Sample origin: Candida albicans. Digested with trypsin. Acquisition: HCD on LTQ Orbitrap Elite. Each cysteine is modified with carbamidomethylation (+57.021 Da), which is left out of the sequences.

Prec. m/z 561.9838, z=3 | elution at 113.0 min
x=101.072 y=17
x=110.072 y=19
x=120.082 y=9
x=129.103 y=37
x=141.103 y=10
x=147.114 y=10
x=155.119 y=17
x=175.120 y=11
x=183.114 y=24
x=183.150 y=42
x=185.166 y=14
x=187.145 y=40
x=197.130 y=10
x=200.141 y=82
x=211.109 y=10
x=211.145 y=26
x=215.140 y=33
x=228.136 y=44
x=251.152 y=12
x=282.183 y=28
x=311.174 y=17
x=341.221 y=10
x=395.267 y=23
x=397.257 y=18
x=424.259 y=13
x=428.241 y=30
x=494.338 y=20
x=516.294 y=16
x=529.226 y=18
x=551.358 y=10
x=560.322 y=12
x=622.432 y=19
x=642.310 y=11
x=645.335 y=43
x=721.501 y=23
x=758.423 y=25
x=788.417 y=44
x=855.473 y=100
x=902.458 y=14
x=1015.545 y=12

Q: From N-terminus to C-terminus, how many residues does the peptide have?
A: 14 residues long.

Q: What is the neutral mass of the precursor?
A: Applying (m/z − 1.00728) × 3 yields 1682.930 Da.

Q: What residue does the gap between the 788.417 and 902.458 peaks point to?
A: The spacing of 114.041 matches asparagine (N), whose residue mass is 114.043.

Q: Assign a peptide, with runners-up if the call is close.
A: NLTLVQLNPMYHIK
Assignment confidence: 99%

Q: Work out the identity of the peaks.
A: 200.141 -> a2, 228.136 -> b2, 788.417 -> y6, 129.103 -> y1-H2O, 110.072 -> Imm-H, 529.226 -> int. PMYH, 397.257 -> y3, 311.174 -> b3-H2O, 101.072 -> Imm-Q, 902.458 -> y7, 424.259 -> b4-H2O, 560.322 -> y4, 1015.545 -> y8, 642.310 -> int. PMYHI, 211.109 -> b2-NH3, 147.114 -> y1, 341.221 -> int. LVQ

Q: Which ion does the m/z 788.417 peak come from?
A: m/z 788.417 = y6; the last 6 residues (PMYHIK), charge 1+.

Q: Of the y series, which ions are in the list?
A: y1, y3, y4, y6, y7 and y8.